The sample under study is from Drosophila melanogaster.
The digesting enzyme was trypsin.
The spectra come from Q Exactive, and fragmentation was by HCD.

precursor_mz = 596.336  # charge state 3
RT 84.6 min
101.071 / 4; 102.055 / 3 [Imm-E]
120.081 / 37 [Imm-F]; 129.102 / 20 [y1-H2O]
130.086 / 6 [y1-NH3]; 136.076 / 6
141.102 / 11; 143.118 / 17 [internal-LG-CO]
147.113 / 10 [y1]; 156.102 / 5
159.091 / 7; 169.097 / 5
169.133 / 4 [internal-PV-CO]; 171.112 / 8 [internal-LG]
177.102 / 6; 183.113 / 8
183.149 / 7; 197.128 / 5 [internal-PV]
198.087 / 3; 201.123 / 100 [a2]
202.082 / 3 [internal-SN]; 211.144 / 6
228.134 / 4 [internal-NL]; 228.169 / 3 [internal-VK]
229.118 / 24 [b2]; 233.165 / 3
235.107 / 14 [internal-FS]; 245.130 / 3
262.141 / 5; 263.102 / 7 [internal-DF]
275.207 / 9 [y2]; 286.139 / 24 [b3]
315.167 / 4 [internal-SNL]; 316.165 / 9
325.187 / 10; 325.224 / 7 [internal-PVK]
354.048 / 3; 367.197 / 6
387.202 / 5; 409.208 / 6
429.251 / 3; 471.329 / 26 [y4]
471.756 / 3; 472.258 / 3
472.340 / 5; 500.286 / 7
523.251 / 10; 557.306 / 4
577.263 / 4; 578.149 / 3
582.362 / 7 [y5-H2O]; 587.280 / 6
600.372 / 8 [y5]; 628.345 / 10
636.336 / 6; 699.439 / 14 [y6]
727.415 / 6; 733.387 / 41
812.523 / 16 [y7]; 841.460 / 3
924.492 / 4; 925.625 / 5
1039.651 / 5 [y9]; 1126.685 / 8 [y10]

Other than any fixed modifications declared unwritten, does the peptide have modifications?
No modification to report.

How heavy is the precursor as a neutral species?
First m/z − 1.00728, then × 3: 1785.986 Da.

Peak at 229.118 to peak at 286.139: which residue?
For a gap of 57.021, the match is glycine (G), with residue mass 57.021.

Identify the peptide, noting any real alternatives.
{"DLGIDFSNLLVEPVKK": 0.99}

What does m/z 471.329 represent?
The peak at m/z 471.329 comes from y4, that is, the last 4 residues (PVKK), charge 1+.

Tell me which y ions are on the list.
y1, y2, y4, y5, y6, y7, y9 and y10.

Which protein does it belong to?
FI03269p (CG6937-RA, B7FNI7), residues 221 to 236 (other genes whose proteins hold it: 1).

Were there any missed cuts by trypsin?
Yes, 1; the enzyme did not cut after K15.